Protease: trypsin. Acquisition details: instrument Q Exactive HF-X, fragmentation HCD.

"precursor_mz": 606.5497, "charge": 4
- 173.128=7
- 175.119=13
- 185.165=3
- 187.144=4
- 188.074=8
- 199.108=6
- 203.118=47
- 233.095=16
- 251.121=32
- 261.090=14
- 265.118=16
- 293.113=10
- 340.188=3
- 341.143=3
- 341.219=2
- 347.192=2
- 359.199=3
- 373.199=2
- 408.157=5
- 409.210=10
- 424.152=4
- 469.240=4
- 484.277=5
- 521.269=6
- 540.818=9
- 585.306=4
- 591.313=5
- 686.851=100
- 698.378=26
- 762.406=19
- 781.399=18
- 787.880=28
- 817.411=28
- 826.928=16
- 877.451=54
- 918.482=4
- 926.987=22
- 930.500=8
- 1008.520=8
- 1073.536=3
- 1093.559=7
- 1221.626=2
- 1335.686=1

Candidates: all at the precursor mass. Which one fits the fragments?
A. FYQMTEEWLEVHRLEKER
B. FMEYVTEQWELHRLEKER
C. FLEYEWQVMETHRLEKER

Answer: B (FMEYVTEQWELHRLEKER). The b and y ions that match come to 2 for A, 11 for B and 2 for C.

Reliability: 99%
Peak assignments:
175.119: y1
484.277: y7++
540.818: y8++
698.378: y10++
762.406: y11++
826.928: y12++
877.451: y13++
585.306: y13+++
926.987: y14++
1008.520: y15++
408.157: b3
918.482: y14-NH3++
251.121: a2
424.152: int MEY